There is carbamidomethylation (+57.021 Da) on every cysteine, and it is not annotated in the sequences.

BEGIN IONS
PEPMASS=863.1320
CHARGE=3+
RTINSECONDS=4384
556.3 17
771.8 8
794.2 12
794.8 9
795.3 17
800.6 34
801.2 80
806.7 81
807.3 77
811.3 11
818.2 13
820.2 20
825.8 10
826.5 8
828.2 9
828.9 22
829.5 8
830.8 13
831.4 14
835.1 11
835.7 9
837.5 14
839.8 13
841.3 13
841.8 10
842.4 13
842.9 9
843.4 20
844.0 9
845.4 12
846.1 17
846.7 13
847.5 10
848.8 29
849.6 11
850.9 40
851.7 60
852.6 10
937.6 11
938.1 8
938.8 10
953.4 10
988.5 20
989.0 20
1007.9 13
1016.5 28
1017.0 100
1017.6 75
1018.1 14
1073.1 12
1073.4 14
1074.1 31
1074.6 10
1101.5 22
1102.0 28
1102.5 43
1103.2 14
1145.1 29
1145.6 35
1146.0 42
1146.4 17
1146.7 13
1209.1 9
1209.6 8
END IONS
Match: AVQSGLGTAAVIVMDKSTDVVDAIAR, 90%
Modifications: none
Theoretical neutral mass: 2586.3687 Da
Precursor mass error: +2.1 ppm
Intensity explained: 14%
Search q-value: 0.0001
From protein: NADH dehydrogenase [ubiquinone] flavoprotein 1, mitochondrial (At5g08530, Q9FNN5)
Protein positions: 367-392
Stretches of unproven order: A1-V2, G7-R26
Peak identities: [(1017.0, "y20(2+)"), (1145.1, "y23(2+)"), (1101.5, "y22(2+)"), (556.3, "b6"), (1073.4, "y21(2+)"), (937.6, "y18(2+) or b11-18"), (1209.1, "y24(2+)")]

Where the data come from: The sample analysed here came from Arabidopsis thaliana. Seedlings grown 12 days on Cu-sufficient or Cu-deficient plates; TST-AGO1 complexes purified on Strep-Tactin XT; short SDS-PAGE, in-gel trypsin digestion, C18 desalting; nanoLC C18 60 min gradient, Orbitrap Fusion positive DDA Top50 with CID ion-trap MS/MS. Sample details: strain: Col-0; material: seedlings; time: 12 days growth; extract: Strep-Tactin affinity purification of TST-AGO1 complexes. The digestion used trypsin. The fragmentation method was CID, and the measurements were made on Orbitrap Fusion. Fragment masses are of low resolution, good to about 0.5 m/z.